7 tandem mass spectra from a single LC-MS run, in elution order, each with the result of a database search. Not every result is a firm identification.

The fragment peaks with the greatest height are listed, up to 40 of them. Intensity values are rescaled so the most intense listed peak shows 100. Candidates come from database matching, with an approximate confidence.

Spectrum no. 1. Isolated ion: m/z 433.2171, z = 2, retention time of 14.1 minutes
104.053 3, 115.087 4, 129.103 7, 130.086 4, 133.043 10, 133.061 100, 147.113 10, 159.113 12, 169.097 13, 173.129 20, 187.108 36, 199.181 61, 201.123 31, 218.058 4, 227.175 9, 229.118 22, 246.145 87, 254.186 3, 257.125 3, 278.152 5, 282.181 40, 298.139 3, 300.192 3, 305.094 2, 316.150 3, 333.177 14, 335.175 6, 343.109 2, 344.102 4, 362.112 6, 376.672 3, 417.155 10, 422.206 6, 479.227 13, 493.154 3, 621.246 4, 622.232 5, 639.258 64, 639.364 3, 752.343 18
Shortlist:
1) IIC[Carbamidomethyl]GSGMK	0.99
Observed mass: 864.420 Da
Specificity: one end was not made by the enzyme
Ions assigned:
639.258: y6
199.181: a2
752.343: y7
479.227: y5
147.113: y1
133.043: imm C(cam)
227.175: b2
129.103: y1-H2O
335.175: y3
362.112: internal-C[Carbamidomethyl]GSG
422.206: y4
622.232: y6-NH3
278.152: y2
621.246: y6-H2O
130.086: y1-NH3
104.053: imm M
376.672: y7 2+
305.094: internal-C[Carbamidomethyl]GS

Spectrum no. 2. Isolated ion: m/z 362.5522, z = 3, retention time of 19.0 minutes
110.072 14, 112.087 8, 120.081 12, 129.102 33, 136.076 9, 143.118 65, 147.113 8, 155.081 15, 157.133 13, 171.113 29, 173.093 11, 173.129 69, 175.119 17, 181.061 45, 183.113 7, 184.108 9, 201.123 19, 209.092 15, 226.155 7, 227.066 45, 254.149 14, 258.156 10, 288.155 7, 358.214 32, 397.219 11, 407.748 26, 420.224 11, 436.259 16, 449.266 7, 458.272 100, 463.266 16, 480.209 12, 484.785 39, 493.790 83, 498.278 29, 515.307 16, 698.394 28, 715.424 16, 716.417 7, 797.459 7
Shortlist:
1) NRVRNQAVK selected as M+1	0.25
Observed mass: 1084.635 Da (M+1 peak)
Ions assigned:
129.102: y1-H2O
358.214: y6 2+
698.394: y6-NH3
407.748: y7 2+
715.424: y6
147.113: y1
112.087: imm R-NH3
797.459: y7-NH3

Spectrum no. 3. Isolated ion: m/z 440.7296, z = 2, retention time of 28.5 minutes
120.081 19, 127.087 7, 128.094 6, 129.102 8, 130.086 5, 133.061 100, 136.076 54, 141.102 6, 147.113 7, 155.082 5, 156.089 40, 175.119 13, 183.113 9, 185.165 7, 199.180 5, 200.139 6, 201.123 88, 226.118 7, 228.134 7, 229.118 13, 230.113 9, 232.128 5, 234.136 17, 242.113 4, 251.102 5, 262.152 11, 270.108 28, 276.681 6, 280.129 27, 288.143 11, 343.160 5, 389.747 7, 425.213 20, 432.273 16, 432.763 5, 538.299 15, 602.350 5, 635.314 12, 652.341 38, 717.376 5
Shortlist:
1) DLNLYSR	0.98
Observed mass: 879.445 Da
Specificity: one end was not made by the enzyme
Ions assigned:
201.123: a2
136.076: imm Y
652.341: y5
425.213: y3
538.299: y4
175.119: y1
229.118: b2
635.314: y5-NH3
262.152: y2
228.134: internal-LN
200.139: internal-LN-CO
251.102: internal-YS
343.160: b3

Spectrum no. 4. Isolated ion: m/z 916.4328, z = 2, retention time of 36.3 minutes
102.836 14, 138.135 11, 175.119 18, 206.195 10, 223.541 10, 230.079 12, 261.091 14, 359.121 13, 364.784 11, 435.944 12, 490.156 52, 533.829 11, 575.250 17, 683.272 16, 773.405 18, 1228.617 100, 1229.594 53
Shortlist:
1) MENDIPATADGEVAEIR selected as M+1	0.90
Observed mass: 1830.851 Da (M+1 peak)
Ions assigned:
1228.617: y12
490.156: b4
175.119: y1
773.405: y7
683.272: b6-NH3
261.091: b2
359.121: internal-END
230.079: internal-ND

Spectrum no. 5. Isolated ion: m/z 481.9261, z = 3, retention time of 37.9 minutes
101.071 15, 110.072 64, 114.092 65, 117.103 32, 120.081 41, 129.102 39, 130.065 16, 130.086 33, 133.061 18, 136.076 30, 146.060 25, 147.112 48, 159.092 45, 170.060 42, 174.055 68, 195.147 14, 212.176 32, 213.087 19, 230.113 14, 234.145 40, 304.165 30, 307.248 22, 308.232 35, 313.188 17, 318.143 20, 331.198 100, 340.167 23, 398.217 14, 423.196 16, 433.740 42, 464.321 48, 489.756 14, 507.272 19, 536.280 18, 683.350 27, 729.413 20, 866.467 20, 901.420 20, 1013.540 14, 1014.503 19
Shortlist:
1) VW[Dioxidation]IFHGEVLPSK	0.90
Observed mass: 1442.756 Da
Ions assigned:
331.198: y3
110.072: imm H
147.112: y1
159.092: imm W
433.740: y8 2+
120.081: imm F
234.145: y2
129.102: y1-H2O
130.086: y1-NH3
318.143: b2
866.467: y8
729.413: y7
901.420: b7
507.272: y9 2+
313.188: y3-H2O
423.196: internal-HGEV
1013.540: y9
398.217: internal-IFH

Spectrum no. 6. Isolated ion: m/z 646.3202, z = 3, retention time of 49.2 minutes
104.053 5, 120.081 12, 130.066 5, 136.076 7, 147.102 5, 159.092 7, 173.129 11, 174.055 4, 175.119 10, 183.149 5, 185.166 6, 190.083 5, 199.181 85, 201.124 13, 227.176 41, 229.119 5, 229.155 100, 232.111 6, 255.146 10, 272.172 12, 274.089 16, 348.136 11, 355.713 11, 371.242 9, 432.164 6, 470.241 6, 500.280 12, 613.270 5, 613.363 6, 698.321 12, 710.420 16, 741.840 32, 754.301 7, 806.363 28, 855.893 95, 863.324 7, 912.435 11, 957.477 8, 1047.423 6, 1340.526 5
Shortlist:
1) LIVESGLMDC[Carbamidomethyl]SPIEVPR with a sodium ion in place of a proton (+21.982 Da); the site is not settled	0.90
Observed mass: 1935.939 Da
Ions assigned:
855.893: y15 2+
199.181: a2
227.176: b2
741.840: y13 2+
806.363: y14 2+
710.420: y6
201.124: internal-VE-CO
272.172: y2
698.321: y12 2+
500.280: y4
912.435: y16 2+
355.713: y6 2+
255.146: y2-NH3
175.119: y1
371.242: y3
957.477: y8
613.363: y5
470.241: y8-H2O 2+
104.053: imm M
229.119: internal-VE
613.270: y10 2+

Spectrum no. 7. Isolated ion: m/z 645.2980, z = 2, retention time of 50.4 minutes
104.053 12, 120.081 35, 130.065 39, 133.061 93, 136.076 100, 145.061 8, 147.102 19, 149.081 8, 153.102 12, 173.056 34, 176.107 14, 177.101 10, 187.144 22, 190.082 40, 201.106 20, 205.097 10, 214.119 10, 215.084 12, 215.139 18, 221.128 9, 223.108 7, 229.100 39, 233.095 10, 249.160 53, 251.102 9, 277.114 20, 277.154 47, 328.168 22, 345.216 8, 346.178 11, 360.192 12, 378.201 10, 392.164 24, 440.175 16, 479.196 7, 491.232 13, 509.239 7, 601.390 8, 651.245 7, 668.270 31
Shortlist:
1) YLMTLPMYSGN	0.99
Observed mass: 1288.581 Da
Specificity: one end was not made by the enzyme
Ions assigned:
136.076: imm Y
133.061: y1
249.160: a2
277.154: b2
190.082: y2
229.100: internal-PM
173.056: y2-NH3
668.270: y6
392.164: internal-PMY
328.168: internal-LMT-H2O
187.144: internal-TL-CO
201.106: internal-PM-CO
277.114: y3
215.139: internal-TL
440.175: y4
491.232: b4-H2O
215.084: internal-MT-H2O
104.053: imm M
346.178: internal-LMT
233.095: internal-MT
251.102: internal-YS
145.061: internal-SG
509.239: b4
651.245: y6-NH3
223.108: internal-YS-CO
479.196: internal-PMYS

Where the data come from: Protein cleavage by trypsin. Mass spectrometer: Q Exactive HF. Fragmentation method: HCD.